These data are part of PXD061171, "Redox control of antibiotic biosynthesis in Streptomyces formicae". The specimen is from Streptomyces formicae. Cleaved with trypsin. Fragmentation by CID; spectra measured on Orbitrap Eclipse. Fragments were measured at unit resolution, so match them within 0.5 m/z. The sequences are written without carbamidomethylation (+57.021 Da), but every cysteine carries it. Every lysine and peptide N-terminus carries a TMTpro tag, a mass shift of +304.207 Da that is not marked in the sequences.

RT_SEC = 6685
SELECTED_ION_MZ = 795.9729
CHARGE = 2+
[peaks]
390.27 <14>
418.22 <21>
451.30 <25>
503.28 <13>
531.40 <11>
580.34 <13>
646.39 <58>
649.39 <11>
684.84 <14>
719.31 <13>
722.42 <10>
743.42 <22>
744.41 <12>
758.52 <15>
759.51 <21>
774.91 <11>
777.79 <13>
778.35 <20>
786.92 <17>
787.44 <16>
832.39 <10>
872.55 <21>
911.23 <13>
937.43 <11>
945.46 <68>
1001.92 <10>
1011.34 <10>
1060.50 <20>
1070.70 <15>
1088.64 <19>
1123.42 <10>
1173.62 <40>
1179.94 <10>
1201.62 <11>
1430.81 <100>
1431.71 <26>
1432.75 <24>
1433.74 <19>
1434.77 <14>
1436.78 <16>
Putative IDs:
* LLDIISELTNR, very high
Modifications: only the fixed ones; Formula: C64[13C]7H124N16[15N]2O22; Calculated monoisotopic mass: 1589.9313 Da; Matched intensity: 46%; Organism: Streptomyces formicae; Observed mass: 1589.931 Da; Order taken from the database: S6-E7, T9-R11
Annotated peaks:
390.27  a1 or y3
418.22  b1
503.28  y4
531.40  b2
646.39  b3
719.31  y6
759.51  b4
786.92  precursor-H2O²⁺
832.39  y7
872.55  b5
945.46  y8
1060.50  y9
1070.70  b7-H2O
1088.64  b7
1173.62  y10
1201.62  b8